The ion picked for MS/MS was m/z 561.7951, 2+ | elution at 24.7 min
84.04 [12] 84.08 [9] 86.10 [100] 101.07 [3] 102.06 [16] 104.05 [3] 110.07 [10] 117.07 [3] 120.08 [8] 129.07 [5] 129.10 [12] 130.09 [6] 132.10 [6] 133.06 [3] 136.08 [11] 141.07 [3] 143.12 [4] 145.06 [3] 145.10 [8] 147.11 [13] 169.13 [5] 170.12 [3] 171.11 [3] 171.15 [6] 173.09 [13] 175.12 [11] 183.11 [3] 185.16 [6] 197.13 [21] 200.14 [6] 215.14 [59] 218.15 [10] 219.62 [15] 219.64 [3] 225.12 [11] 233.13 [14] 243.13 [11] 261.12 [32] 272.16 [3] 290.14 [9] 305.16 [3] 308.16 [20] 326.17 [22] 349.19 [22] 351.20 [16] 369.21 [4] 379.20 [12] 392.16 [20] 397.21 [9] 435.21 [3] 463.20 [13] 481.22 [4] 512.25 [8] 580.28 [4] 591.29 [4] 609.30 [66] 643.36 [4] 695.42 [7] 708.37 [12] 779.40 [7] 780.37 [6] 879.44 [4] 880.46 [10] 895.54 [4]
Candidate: ELTAVPYMAK (firm)
Formula: C51H83N11O15S | Monoisotopic mass: 1121.5791 Da | Error: -3.1 ppm | Share of listed intensity explained: 76% | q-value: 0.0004 | Residues the ladder does not order: E1-L2
Marked peaks: 84.04 imm E-H2O, 84.08 imm K-NH3, 86.10 imm L/I, 102.06 a1, 104.05 imm M, 129.10 y1-H2O, 130.09 y1-NH3, 136.08 imm Y, 143.12 int. AV-CO, 145.10 int. TA-CO, 147.11 y1, 169.13 int. VP-CO, 171.11 int. AV, 173.09 int. TA, 197.13 int. VP, 200.14 y2-H2O, 215.14 a2, 218.15 y2, 225.12 b2-H2O, 233.13 int. PY-CO, 243.13 b2, 261.12 int. PY, 272.16 int. TAV, 305.16 y5(2+), 326.17 b3-H2O, 349.19 y3, 369.21 int. TAVP, 392.16 int. PYM, 397.21 b4-H2O, 463.20 int. PYMA, 512.25 y4, 609.30 y5, 708.37 y6, 779.40 y7, 880.46 y8

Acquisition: Cleavage enzyme: trypsin. Mass spectrometer Q Exactive HF, fragmentation HCD.